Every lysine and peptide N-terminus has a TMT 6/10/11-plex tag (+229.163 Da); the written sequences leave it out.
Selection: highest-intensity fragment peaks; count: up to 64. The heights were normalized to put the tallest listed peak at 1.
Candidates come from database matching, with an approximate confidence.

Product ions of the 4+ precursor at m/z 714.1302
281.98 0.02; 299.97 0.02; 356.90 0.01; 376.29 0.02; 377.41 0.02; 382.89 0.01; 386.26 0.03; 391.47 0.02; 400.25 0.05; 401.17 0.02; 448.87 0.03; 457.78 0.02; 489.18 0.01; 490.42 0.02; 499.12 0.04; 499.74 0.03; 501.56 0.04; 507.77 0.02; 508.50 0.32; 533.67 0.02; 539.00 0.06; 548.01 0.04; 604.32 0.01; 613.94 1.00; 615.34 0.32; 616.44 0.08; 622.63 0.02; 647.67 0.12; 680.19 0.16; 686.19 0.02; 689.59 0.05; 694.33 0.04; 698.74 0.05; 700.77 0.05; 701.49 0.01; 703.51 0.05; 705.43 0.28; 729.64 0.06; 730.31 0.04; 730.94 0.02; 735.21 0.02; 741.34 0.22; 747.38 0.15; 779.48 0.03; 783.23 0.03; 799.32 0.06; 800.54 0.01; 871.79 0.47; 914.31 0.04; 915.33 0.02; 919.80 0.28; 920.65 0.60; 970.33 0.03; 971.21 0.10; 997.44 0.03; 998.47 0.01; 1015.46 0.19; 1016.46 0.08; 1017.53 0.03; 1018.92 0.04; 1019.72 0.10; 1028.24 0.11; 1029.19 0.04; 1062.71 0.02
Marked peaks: 741.34: y(4), 871.79: y(13)++, 919.80: y(14)++ +P, 613.94: y(14)+++, 647.67: y(15)+++ +T, 1028.24: y(16)++ +D, 747.38: y(18)+++ +PS, 615.34: b(4), 799.32: b(6) +PS, 914.31: b(7) +D, 1015.46: b(8) +T, 508.50: b(8)++, 694.33: b(5)-H2O, 997.44: b(8)-H2O, 616.44: b(4) iso1, 915.33: b(7) iso1, 998.47: b(8)-H2O iso1, 1016.46: b(8) iso1
Best candidate: ASLNPSDTPPSVVNEDFLHDLK (very high, 99%)
Modifications: only the fixed ones
Calculated monoisotopic mass: 2852.4962 Da
Mass error: -1.6 ppm
Matched intensity: 59%
Bond coverage: 6 of 21
Protein: Alkyldihydroxyacetonephosphate synthase, peroxisomal (AGPS, O00116)
Location: 148-169
Taxon: Homo sapiens
Measured neutral mass: 2852.492 Da

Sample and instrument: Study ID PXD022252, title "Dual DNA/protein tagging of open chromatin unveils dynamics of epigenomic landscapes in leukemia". Organism(s): Homo sapiens. Sample details: material: nuclear lysate; extract: streptavidin enrichment of biotin-tagged chromatin proteins. The protein sample was treated with trypsin for digestion. Acquisition: CID on LTQ Orbitrap. Fragments were measured at unit resolution, so match them within 0.5 m/z.